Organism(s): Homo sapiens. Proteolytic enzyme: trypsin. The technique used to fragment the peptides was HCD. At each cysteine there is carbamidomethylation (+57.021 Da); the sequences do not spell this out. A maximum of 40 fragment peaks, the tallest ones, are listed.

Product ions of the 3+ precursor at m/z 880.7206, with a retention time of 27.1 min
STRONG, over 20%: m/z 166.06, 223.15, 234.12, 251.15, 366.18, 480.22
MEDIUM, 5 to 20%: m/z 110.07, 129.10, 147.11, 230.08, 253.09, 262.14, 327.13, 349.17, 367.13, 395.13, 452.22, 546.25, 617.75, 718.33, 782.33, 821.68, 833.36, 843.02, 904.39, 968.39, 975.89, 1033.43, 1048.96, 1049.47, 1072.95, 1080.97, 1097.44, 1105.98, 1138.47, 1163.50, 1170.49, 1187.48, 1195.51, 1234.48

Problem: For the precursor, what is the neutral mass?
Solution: From (m/z − 1.00728) × 3 we get 2639.140 Da.

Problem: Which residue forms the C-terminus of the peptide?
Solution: K, lysine.

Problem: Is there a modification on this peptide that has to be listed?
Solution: Yes, record oxidation on M20.

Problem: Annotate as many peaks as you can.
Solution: 147.11 is y1; 262.14 is y2; 349.17 is y3; 782.33 is y7; 968.39 is y9; 1097.44 is y10; 617.75 is y11++; 1080.97 is y19++; 1195.51 is y21++; 251.15 is b2; 366.18 is b3; 480.22 is b4; 129.10 is y1-H2O; 546.25 is y5-CH4SO; 718.33 is y7-CH4SO; 833.36 is y8-CH4SO; 1170.49 is y11-CH4SO; 1163.50 is y21-CH4SO++; 223.15 is a2; 452.22 is a4; 230.08 is int DN; 253.09 is int HD; 327.13 is int DNP; 367.13 is int HDN; 110.07 is immonium H

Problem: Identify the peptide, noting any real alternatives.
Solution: LHDNPLTDENKEHEADTANM(ox)SDK
Certainty: 0.99

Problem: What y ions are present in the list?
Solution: y1, y2, y3, y7, y9, y10, y11, y19 and y21.